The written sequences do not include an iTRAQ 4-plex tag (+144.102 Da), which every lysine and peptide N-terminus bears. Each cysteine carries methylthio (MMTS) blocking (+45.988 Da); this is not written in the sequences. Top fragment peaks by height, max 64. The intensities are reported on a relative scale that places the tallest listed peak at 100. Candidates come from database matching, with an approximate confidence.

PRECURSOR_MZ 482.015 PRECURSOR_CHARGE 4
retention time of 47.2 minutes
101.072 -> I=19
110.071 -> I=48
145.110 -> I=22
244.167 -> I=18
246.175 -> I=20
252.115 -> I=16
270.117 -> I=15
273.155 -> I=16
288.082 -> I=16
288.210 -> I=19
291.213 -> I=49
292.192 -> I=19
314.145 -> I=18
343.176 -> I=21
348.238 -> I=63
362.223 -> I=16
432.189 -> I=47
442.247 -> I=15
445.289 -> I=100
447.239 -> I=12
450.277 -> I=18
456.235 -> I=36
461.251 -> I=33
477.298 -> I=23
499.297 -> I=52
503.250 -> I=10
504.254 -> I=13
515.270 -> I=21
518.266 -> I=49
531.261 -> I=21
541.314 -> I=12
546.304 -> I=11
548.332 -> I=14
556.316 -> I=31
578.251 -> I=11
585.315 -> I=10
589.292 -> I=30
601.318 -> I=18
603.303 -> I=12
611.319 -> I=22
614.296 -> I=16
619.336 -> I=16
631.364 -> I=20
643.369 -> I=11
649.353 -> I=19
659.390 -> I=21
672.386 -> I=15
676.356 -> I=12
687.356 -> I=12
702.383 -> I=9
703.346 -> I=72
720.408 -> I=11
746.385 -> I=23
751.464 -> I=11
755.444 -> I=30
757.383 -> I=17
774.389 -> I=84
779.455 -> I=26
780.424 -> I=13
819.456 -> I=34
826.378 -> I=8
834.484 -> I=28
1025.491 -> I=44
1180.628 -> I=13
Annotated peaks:
m/z 445.289: y3
m/z 774.389: b8
m/z 703.346: b7
m/z 348.238: y2
m/z 499.297: y8-NH3++
m/z 518.266: b4
m/z 291.213: y1
m/z 110.071: imm H
m/z 1025.491: b10
m/z 456.235: b9++
m/z 556.316: y4-NH3
m/z 145.110: whole tag
m/z 611.319: b12-H2O++
m/z 631.364: y11-H2O++
m/z 101.072: imm Q
Match: TTGNAGGAHNLTLQPGK (99%)
Modifications: only the fixed ones
Chemical formula: C76[13C]6H137N25[15N]2O26
Calculated monoisotopic mass: 1924.0370 Da
Matched intensity: 45%
Protein's organism: Acidithiobacillus ferrooxidans
Measured neutral mass: 1924.031 Da

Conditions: This sample is of Acidithiobacillus ferrooxidans ATCC 53993 origin. Sample conditions: strain: ATCC 53993; material: cells; itraq mix: control (114), adapted to 100 mM CdSO4 (115), 60 min shock in 75 mM CdSO4 (116). Protease for the digest: trypsin. Measurements were performed with TripleTOF 5600 as the instrument.